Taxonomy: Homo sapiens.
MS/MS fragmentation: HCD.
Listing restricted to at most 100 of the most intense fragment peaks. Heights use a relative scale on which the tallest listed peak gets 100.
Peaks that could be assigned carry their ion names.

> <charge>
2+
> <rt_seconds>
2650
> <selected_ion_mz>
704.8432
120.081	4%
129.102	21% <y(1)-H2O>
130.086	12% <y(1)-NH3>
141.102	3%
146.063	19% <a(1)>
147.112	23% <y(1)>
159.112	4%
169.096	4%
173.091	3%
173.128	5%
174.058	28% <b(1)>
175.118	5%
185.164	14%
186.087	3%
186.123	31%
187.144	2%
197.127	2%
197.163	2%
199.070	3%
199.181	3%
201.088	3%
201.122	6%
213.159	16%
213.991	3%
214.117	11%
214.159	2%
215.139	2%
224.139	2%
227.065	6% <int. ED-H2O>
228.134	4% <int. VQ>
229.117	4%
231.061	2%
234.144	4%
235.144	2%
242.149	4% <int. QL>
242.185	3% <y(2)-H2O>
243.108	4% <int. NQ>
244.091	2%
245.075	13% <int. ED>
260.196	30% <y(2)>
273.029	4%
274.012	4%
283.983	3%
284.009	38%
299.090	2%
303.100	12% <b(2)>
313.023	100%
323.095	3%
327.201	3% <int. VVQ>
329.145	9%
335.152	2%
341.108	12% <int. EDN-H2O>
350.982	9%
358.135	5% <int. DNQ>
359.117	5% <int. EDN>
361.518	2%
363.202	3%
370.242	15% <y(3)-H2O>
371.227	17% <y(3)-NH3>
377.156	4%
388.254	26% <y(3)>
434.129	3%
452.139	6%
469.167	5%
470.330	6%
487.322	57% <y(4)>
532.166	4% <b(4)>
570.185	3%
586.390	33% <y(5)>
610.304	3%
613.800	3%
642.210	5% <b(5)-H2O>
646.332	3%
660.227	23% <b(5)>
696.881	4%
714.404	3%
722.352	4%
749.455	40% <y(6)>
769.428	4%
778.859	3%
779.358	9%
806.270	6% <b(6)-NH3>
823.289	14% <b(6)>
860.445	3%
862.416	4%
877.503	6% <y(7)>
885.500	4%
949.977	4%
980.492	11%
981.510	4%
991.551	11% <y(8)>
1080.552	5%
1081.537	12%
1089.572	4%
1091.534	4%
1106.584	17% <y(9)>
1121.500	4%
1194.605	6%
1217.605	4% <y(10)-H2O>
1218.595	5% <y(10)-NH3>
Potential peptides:
1. [Acetyl]-MEDNQYVVQLK	0.99
Modified residues: acetylation on the N-terminus | Formula: C61H97N15O21S | Matched intensity: 52% | Cleavages seen: 10 of 10